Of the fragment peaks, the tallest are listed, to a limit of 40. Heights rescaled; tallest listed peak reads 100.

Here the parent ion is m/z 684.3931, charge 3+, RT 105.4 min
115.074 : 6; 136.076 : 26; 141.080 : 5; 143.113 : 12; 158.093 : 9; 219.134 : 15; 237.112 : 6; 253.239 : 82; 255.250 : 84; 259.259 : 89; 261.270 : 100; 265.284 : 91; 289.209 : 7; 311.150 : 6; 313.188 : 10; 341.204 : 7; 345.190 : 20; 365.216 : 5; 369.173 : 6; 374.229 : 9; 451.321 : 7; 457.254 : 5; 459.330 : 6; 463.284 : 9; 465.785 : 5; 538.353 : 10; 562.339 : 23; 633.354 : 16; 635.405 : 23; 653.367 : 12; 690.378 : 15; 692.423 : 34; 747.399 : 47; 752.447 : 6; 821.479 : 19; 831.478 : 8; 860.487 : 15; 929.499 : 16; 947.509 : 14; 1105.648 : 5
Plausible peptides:
1. (tmtpro)-EAGAGGLSIAVEGPSK(tmtpro): secure, 99%
Mods: a TMTpro tag on the N-terminus and a TMTpro tag on K16 | Chemical formula: C77[13C]14H153N19[15N]4O29 | Order not fixed by the main ion series: E1-A4, I9-V11
Fragment ions: 451.321 -> y1; 538.353 -> y2; 635.405 -> y3; 692.423 -> y4; 821.479 -> y5; 633.354 -> b4; 690.378 -> b5; 747.399 -> b6; 860.487 -> b7; 947.509 -> b8; 929.499 -> b8-H2O

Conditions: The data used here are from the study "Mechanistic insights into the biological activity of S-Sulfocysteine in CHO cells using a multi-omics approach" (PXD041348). In terms of species, the sample is from Cricetulus griseus. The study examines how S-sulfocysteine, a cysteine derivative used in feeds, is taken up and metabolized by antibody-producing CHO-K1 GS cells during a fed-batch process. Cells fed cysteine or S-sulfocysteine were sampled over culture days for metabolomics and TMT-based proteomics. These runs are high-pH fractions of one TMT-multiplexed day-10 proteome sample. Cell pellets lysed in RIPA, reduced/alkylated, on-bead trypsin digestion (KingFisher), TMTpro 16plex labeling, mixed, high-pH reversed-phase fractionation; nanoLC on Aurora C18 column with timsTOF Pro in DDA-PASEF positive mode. Sample details: run type: fraction series; strain: CHO-K1 GS; material: cells; extract: tryptic peptides, high pH reversed-phase fraction; fraction: fraction 2. Proteins were cut into peptides with trypsin. Spectra were acquired on timsTOF Pro.